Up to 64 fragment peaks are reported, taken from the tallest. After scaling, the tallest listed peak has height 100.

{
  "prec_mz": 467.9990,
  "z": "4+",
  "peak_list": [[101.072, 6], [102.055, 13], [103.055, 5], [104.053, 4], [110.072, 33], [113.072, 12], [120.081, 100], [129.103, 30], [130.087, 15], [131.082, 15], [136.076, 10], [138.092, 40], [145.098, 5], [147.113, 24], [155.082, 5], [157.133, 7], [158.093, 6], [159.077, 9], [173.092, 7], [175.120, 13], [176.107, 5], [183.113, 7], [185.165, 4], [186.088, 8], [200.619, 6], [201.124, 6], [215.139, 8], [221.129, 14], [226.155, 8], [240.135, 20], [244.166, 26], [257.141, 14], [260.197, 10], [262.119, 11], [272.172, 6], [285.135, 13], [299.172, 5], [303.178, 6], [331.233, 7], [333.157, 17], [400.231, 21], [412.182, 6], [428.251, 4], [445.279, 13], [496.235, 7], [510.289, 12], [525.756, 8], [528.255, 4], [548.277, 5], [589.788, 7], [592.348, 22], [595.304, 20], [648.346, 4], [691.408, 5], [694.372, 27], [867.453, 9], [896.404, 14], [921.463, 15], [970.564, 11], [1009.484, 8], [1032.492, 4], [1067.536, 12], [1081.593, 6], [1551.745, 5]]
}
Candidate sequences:
1. MKHLPAQDEQVFNAIK | 0.99
Molecular formula: C83H133N23O24S
Calculated mass: 1867.9615 Da
Precursor mass error: +2.9 ppm
Bond coverage: 9 of 15
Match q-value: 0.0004
Source protein: Serine hydroxymethyltransferase (glyA, P39148)
Protein positions: 1-16
Measured neutral mass: 1867.967 Da
Order taken from the database: M1-L4, P5-D8
Peak annotations:
mz,ion
101.072,Q immonium
102.055,E immonium
104.053,M immonium
110.072,H immonium
120.081,F immonium
129.103,y1-H2O
130.087,y1-NH3
147.113,y1
260.197,y2
299.172,NAI internal
331.233,y3
333.157,FNA internal
412.182,PAQD internal
428.251,y4-NH3
445.279,y4
510.289,b4
525.756,b9^2+
589.788,b10^2+
592.348,y5
691.408,y6
921.463,b8
1032.492,b9-H2O

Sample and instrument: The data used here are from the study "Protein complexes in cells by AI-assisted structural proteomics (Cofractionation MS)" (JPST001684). The origin of the sample is Bacillus subtilis subsp. subtilis str. 168. Sample details: strain: 168. Digestion protease: trypsin. Measurements were performed with Q Exactive as the instrument.